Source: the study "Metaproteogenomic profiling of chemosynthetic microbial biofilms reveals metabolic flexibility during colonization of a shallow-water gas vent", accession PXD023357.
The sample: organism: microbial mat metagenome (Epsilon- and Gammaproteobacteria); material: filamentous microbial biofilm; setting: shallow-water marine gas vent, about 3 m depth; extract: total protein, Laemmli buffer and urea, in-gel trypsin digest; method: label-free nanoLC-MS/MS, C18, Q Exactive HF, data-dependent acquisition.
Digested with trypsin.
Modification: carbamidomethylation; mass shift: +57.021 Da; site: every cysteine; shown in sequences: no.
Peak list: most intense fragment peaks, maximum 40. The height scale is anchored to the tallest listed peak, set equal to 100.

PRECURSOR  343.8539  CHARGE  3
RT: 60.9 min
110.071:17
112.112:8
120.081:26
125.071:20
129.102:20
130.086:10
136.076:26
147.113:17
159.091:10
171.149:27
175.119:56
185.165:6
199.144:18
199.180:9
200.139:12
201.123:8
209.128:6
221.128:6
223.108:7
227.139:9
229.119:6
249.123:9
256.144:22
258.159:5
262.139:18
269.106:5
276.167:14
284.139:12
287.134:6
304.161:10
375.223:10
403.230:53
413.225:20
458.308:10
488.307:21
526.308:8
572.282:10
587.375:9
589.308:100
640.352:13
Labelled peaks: 175.119 (y1); 136.076 (Imm-Y); 413.225 (y3); 199.144 (a2); 110.071 (Imm-H); 276.167 (y2); 640.352 (y5); 227.139 (b2); 526.308 (y4); 209.128 (b2-H2O)
Proposed sequence: LP[+15.9949]YNIHTR (confidence 0.75)
Observed mass: 1028.540 Da